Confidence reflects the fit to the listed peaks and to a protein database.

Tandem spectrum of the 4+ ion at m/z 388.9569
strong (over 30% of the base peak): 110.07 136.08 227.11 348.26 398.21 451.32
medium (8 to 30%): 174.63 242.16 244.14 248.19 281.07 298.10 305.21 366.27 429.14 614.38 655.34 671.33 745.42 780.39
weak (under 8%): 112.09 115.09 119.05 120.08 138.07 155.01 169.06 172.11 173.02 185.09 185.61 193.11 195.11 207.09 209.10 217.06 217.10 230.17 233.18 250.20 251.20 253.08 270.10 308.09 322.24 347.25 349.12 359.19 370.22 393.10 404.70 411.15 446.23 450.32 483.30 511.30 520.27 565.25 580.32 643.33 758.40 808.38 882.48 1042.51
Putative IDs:
1) SRPGLC[Carbamidomethyl]HMYK[TMTpro] - 99%
Formula: C61[13C]7H110N18[15N]2O17S2 | Monoisotopic mass: 1551.7975 Da | Error: +0.7 ppm | Bonds covered: 7 of 9 | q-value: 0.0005 | Protein: Myelin basic protein (Mbp, P02688) | Residues: 76-85 | Protein's organism: Rattus norvegicus
Fragment matches: 110.07 [immonium H], 398.21 [b4], 136.08 [immonium Y], 451.32 [y1], 227.11 [b2-NH3], 614.38 [y2], 298.10 [internal C[Carbamidomethyl]H], 305.21 [intact tag], 745.42 [y3], 671.33 [b6], 244.14 [b2], 780.39 [a7], 429.14 [internal C[Carbamidomethyl]HM], 655.34 [y8(2+)], 370.22 [a4], 808.38 [b7], 882.48 [y4], 404.70 [b7(2+)], 1042.51 [y5], 270.10 [internal C[Carbamidomethyl]H-CO], 511.30 [b5], 112.09 [immonium R-NH3], 643.33 [a6], 483.30 [a5], 565.25 [internal PGLC[Carbamidomethyl]H]

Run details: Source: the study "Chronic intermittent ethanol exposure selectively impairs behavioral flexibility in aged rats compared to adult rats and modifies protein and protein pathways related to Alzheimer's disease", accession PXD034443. Sampled organism(s): Rattus norvegicus. Recorded for this sample: material: hippocampus; time: aged (70 weeks old at start); extract: phosphopeptide enrichment; tmt mix: ethanol gavage and water gavage rats; fraction: 5. Protease used: trypsin. The mass spectrometer used for acquisition was Q Exactive HF.